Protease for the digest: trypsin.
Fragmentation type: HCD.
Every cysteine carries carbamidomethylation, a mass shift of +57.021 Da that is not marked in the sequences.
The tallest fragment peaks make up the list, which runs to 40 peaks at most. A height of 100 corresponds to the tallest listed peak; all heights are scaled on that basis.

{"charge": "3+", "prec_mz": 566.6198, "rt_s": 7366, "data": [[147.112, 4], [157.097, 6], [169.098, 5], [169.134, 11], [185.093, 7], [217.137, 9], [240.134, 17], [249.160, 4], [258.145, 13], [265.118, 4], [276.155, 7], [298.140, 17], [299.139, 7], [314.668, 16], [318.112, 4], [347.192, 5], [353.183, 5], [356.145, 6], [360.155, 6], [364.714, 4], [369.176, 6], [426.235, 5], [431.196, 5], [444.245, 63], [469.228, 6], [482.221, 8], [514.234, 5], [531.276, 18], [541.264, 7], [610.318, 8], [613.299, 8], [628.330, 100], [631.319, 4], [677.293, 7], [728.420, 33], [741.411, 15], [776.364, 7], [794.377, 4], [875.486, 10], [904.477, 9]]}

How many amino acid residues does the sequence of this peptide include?
Peptide length = 15 residues.

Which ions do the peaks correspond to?
147.112 (y1 +K), 276.155 (y2 +E), 347.192 (y3 +A), 444.245 (y4 +P), 531.276 (y5 +S), 628.330 (y6 +P), 314.668 (y6^2), 741.411 (y7 +L), 904.477 (y8 +Y), 360.155 (b3 +LMD), 431.196 (b4 +A), 794.377 (b7 +VTY), 258.145 (y2-18), 426.235 (y4-18), 610.318 (y6-18), 613.299 (b6-18), 776.364 (b7-18), 217.137 (a2), 157.097 (internal-PS-28), 169.098 (internal-PA), 185.093 (internal-PS), 265.118 (internal-TY), 298.140 (internal-PAE), 318.112 (internal-MDA), 353.183 (internal-PSPA), 482.221 (internal-PSPAE), 541.264 (internal-TYYL)

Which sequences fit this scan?
1. LMDAVTYYLPSPAEK (confidence 0.99)

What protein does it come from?
Elongation factor G 2 (fusA2, Q6MP77, Bdellovibrio bacteriovorus), residues 273 to 287.

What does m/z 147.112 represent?
What appears at m/z 147.112 is y1, namely the last residue (K), charge 1+.

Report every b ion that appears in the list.
b3, b4 and b7.

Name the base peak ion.
The peak at m/z 628.330 is assigned to y6, which represents the last 6 residues (PSPAEK), charge 1+.